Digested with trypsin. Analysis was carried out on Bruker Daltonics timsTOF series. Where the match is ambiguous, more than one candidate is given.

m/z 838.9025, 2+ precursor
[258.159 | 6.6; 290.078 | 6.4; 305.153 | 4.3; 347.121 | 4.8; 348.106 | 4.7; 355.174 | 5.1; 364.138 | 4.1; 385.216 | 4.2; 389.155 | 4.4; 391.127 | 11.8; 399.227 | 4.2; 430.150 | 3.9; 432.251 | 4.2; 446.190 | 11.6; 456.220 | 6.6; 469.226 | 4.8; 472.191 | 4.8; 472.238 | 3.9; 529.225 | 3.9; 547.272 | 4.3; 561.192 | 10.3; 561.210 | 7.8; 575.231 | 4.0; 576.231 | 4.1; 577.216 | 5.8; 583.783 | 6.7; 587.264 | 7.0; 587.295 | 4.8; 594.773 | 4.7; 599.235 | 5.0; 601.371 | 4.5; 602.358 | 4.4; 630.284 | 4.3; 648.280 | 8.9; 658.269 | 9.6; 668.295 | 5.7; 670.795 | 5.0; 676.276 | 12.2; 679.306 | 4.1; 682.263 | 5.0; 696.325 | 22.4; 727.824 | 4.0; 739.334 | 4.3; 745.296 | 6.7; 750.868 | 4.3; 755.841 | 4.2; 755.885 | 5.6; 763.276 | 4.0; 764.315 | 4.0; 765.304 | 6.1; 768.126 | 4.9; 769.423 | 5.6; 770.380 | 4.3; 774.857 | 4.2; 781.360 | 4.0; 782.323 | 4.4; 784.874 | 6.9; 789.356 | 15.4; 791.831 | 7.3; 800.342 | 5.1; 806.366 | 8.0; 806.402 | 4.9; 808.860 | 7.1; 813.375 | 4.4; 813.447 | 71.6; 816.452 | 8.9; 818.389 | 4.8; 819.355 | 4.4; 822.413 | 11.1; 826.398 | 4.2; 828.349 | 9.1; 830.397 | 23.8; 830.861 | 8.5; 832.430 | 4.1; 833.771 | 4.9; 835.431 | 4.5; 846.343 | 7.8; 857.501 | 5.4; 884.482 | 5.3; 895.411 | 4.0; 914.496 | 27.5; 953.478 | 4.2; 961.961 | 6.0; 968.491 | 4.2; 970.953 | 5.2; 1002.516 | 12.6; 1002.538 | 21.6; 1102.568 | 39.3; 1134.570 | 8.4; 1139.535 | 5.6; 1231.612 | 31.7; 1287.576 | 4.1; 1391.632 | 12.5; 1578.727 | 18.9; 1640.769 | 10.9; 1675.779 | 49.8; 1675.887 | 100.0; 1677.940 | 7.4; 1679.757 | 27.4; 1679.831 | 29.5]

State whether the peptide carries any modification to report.
Yes, this peptide has carbamidomethylation on C3.

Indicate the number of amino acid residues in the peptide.
Residue count: 14.

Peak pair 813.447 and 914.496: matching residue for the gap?
The gap comes to 101.049. The residue that fits is threonine (T), residue mass 101.048.

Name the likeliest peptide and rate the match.
VWC[+57.0215]ETSTPDLELAR [99%]

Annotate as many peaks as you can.
813.447 (y7) | 1102.568 (y10) | 1231.612 (y11) | 914.496 (y8) | 830.397 (parent-NH3 2+) | 696.325 (y12 2+) | 789.356 (y13 2+) | 1391.632 (y12) | 676.276 (b5) | 391.127 (int(C[+57.0215]ET)) | 446.190 (b3) | 658.269 (b5-H2O) | 648.280 (a5) | 846.343 (b7-H2O) | 745.296 (b6-H2O) | 258.159 (a2) | 601.371 (y5) | 575.231 (b4)